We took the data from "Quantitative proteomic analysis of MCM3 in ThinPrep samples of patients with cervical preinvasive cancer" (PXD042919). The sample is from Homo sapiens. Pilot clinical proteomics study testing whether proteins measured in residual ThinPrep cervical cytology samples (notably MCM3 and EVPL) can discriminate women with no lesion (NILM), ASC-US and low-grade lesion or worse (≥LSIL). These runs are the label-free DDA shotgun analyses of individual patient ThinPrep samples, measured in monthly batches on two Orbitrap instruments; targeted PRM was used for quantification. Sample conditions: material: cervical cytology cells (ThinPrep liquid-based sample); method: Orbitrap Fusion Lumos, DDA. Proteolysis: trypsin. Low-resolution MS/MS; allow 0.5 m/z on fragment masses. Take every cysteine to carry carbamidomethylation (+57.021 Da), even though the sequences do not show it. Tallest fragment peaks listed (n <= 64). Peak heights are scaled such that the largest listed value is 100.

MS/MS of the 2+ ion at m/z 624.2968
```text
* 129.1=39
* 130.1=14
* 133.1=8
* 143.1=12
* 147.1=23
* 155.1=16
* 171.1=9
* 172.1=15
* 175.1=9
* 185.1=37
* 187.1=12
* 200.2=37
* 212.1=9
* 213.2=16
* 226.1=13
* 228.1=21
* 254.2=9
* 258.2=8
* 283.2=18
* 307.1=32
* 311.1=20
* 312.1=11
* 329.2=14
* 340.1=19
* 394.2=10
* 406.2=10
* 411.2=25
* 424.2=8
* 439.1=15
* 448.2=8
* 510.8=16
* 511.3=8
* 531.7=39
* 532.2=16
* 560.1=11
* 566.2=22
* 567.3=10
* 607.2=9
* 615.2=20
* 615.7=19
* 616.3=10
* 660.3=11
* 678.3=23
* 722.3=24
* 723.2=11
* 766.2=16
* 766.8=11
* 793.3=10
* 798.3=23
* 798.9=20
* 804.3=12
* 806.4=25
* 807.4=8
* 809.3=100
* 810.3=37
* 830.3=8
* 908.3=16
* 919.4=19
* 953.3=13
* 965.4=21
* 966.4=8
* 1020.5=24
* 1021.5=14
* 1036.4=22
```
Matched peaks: 147.1 -> y(1) +K, 307.1 -> y(2) +C, 406.2 -> y(3) +V, 566.2 -> y(4) +C, 722.3 -> y(6) +GV, 809.3 -> y(7) +S, 908.3 -> y(8) +V, 965.4 -> y(9) +G, 531.7 -> y(10)^2 +P, 129.1 -> b(2) +AG, 283.2 -> b(4) +GP, 340.1 -> b(5) +G, 439.1 -> b(6) +V, 411.2 -> a(6), 615.2 -> precursor-H2O^2, 567.3 -> y(4)+i, 723.2 -> y(6)+i, 810.3 -> y(7)+i, 966.4 -> y(9)+i
Call: AGGPGVSGVCVCK, probability 99%
Calculated monoisotopic mass: 1246.5798 Da
Mass error: -0.6 ppm
Cleavages seen: 10 of 12
Observed mass: 1246.579 Da
Peptide ends: one end was not made by the enzyme
Stretches of unproven order: A1-G2, G8-V9